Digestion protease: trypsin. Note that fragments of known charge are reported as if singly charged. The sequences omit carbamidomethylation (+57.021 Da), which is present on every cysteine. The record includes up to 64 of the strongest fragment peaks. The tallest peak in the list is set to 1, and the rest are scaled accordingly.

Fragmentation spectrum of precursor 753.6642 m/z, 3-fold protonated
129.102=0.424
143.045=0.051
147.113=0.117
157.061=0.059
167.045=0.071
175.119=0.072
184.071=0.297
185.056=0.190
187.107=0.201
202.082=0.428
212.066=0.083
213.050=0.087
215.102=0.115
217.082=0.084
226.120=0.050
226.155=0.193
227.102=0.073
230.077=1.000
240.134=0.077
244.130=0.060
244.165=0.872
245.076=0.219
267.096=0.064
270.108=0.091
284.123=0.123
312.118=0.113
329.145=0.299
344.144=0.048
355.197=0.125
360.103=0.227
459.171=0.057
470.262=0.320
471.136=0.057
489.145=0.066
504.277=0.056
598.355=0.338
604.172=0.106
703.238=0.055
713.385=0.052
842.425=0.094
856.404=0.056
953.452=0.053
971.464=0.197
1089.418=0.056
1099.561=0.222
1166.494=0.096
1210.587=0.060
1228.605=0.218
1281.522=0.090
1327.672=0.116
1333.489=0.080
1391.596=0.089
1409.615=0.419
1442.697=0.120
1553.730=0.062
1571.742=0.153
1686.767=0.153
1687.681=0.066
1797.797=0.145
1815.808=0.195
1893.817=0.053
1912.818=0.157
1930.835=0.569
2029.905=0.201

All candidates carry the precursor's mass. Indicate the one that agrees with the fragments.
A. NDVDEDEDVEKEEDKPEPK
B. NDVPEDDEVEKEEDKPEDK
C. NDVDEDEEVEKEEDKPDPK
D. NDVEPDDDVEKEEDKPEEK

A fits best. Compare the matched b and y ions: 19 for A, 5 for B, 10 for C and 5 for D.

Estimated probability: 99%
Peak assignments: y1 (147.11) | y2 (244.17) | y3++ (187.11) | y4 (470.26) | y5 (598.36) | y6 (713.39) | y7 (842.43) | y8 (971.46) | y9 (1099.56) | y10 (1228.61) | y11 (1327.67) | y12 (1442.70) | y13 (1571.74) | y14 (1686.77) | y15 (1815.81) | y16 (1930.84) | y17 (2029.91) | b2 (230.08) | b3 (329.15) | y1-H2O (129.10) | y2-H2O (226.16) | y3-H2O (355.20) | y8-H2O (953.45) | y10-H2O (1210.59) | y13-H2O (1553.73) | y15-H2O (1797.80) | y16-H2O (1912.82) | b2-H2O (212.07) | b2-NH3 (213.05) | b3-NH3 (312.12) | a2 (202.08) | int. DV (215.10) | int. DE-CO (217.08) | int. PE (227.10) | int. DK (244.13) | int. DE (245.08) | int. VDE (344.14) | int. DED (360.10) | int. DVDE (459.17) | int. DEDE (489.15)